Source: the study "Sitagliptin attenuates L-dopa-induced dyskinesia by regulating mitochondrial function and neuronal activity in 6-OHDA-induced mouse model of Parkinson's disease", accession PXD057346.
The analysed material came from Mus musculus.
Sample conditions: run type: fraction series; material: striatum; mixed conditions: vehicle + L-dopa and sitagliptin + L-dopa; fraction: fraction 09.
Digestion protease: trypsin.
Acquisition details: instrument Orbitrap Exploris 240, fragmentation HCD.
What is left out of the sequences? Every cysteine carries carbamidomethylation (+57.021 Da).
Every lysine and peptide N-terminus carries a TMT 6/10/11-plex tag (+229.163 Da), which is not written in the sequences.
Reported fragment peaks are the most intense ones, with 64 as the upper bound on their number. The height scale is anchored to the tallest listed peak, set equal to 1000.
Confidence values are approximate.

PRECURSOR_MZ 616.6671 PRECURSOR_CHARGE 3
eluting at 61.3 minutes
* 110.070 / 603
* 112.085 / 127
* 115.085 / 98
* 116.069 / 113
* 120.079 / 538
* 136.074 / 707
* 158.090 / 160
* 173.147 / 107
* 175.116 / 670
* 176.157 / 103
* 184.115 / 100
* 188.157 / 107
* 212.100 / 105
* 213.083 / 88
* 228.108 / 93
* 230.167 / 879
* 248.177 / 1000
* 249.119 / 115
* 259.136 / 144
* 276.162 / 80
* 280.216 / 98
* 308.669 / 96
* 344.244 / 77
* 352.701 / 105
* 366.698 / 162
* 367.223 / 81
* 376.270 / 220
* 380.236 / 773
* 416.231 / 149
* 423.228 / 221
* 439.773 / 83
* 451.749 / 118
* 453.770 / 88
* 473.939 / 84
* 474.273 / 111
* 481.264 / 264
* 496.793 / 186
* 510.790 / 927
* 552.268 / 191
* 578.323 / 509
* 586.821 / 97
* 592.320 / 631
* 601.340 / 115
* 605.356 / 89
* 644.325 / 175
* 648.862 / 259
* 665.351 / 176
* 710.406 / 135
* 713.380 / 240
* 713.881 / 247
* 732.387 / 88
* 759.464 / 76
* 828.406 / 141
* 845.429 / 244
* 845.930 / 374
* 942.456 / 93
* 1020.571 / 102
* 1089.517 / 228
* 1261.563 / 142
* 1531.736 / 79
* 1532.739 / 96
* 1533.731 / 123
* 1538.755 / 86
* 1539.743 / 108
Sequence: KGN[Deamidated]FNYIEFTR
Reliability: near certain, 98%
PTMs: deamidation on N3
Theoretical neutral mass: 1846.9983 Da
Mass error: -10.2 ppm
Observed mass: 1846.979 Da
Order not fixed by the main ion series: G2-N3
Identified fragments:
112.09: imm(R-NH3)
120.08: imm(F)
136.07: imm(Y)
158.09: y1-NH3
175.12: y1
230.17: tag ion
249.12: int(FT)
259.14: y2-NH3
276.16: y2
380.24: b3 2+
423.23: y3
453.77: b4 2+
510.79: b5 2+
552.27: y4
592.32: b6 2+
648.86: b7 2+
665.35: y5
713.38: b8 2+
713.88: b8 2+ isotope
759.46: b3
828.41: y6
942.46: y7
1020.57: b5
1089.52: y8
1261.56: y10